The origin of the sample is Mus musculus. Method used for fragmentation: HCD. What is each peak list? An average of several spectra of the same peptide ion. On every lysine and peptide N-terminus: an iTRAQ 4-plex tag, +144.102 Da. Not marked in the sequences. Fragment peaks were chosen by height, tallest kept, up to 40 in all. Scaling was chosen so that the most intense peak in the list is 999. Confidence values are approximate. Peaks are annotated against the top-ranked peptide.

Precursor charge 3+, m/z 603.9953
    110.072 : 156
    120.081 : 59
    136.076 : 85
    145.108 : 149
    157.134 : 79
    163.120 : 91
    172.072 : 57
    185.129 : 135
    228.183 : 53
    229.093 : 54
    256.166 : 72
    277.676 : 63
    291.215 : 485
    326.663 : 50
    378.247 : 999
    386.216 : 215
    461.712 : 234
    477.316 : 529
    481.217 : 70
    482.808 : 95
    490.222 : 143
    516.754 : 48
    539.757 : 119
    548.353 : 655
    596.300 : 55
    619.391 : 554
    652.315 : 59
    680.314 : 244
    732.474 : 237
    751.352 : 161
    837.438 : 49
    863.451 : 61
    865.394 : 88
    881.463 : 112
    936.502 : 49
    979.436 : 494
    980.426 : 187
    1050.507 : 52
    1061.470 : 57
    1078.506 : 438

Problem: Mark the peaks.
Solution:
y1: 291.215
y2: 378.247
y3: 477.316
y4: 548.353
y5: 619.391
y6: 732.474
b5: 680.314
b6: 751.352
b7: 865.394
b9: 979.436
b10: 1078.506
b3-H3PO4: 386.216
b9-H3PO4: 881.463
b10-NH3: 1061.470
a5: 652.315
a10: 1050.507
internal-LA-CO: 157.134
internal-NG: 172.072
internal-LA: 185.129
internal-NGG: 229.093
internal-LAA: 256.166
tag ion: 145.108
b9 isotope: 980.426

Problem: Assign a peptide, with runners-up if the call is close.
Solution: ATS[Phospho]PVANGGVLAAVSK (probable, 90%); else AT[Phospho]SPVANGGVLAAVSK (outside chance, 10%)
These differ only in where the modification sits.